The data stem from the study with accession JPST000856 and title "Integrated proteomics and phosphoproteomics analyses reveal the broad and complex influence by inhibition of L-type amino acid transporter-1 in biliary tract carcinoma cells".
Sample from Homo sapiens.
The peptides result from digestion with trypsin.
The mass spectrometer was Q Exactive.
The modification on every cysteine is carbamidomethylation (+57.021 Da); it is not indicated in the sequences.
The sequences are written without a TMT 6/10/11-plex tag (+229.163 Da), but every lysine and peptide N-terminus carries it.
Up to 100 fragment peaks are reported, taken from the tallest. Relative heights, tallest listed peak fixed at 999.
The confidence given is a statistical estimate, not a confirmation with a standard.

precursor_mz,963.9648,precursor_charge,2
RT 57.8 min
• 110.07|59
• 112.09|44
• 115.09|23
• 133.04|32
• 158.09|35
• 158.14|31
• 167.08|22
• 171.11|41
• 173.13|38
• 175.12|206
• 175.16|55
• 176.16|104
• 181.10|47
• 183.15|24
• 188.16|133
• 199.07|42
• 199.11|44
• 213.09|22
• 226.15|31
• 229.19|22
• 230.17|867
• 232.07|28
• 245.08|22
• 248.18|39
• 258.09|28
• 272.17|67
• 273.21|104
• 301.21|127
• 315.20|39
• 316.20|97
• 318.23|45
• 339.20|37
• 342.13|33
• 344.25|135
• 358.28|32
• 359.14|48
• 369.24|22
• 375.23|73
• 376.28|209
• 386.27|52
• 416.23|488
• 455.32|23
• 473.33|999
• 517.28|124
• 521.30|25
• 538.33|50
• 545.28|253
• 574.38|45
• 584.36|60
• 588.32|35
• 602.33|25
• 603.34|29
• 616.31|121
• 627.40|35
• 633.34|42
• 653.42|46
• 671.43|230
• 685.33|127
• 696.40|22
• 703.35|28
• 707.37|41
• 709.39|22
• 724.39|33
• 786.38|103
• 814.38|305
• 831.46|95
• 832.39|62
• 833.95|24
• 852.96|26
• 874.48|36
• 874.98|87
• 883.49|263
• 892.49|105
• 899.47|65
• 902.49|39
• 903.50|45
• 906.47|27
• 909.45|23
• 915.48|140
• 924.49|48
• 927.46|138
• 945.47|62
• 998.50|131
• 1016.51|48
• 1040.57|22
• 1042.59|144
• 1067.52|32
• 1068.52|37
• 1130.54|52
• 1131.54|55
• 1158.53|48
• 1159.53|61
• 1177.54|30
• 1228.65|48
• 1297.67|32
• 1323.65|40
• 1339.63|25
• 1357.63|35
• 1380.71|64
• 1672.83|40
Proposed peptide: ADEAS[Phospho]ELACPTPK
Certainty: 99%
Mods: phosphorylation on S5
Mass error: -3.2 ppm
Matched intensity: 57%
Taxon: Homo sapiens
Measured neutral mass: 1925.915 Da
Order not fixed by the main ion series: S5-L7
Matched peaks:
473.33,y2+
230.17,intact tag
416.23,b2+
814.38,b6-H3PO4+
545.28,b3+
671.43,y4+
376.28,y1+
927.46,b7-H3PO4+
998.50,b8-H3PO4+
301.21,b1+
685.33,b5-H3PO4+
517.28,a3+
616.31,b4+
273.21,a1+
831.46,y5+
1159.53,b9-H3PO4+ iso1
1158.53,b9-H3PO4+
359.14,internal CPT
181.10,internal PT-H2O
653.42,y4-H2O+
574.38,y3+
903.50,y6+ iso1
199.11,internal PT
707.37,y11-H3PO4++
171.11,internal PT-CO
902.49,y6+
588.32,a4+
133.04,imm(C(cam))
258.09,internal CP
232.07,internal AC
455.32,y2-H2O+
245.08,internal DE